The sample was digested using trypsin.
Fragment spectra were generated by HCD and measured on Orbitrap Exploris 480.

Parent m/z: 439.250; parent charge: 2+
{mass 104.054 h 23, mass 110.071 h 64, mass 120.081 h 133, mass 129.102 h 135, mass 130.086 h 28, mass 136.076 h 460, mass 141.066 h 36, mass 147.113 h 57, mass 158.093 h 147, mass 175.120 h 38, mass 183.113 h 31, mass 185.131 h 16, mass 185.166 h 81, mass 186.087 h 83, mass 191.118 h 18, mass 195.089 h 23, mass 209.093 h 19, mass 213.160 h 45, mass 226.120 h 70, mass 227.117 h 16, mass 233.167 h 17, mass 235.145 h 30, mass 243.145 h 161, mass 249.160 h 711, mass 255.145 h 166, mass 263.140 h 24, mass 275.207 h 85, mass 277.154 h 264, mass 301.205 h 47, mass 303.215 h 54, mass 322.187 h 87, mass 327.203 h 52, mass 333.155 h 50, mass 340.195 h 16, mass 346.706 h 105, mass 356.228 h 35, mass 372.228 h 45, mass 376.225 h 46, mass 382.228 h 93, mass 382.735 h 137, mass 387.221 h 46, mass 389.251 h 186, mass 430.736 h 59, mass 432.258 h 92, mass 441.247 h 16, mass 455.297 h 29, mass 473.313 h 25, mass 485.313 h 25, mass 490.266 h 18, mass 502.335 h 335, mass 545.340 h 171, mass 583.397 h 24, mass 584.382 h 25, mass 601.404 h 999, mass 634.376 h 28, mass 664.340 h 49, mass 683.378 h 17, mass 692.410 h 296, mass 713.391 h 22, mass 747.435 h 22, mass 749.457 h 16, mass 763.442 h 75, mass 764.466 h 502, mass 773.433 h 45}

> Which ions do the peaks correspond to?
175.120 (y1 +R), 303.215 (y2 +K), 432.258 (y3 +E), 545.340 (y4 +L), 692.410 (y5 +F), 346.706 (y5^2+), 763.442 (y6 +A), 382.228 (y6^2+), 186.087 (b2 +NA), 333.155 (b3 +F), 158.093 (a2), 430.736 (p-NH3^2+), 120.081 (imm(F))

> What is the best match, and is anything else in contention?
1. NAFLEKR, 0.99
Looks chimeric with: LYVINKK, 2+, precursor 439.28. Ions: 147.113 (y1), 275.207 (y2), 277.154 (b2), 376.225 (b3), 389.251 (y3), 502.335 (y4), 601.404 (y5), 764.466 (y6)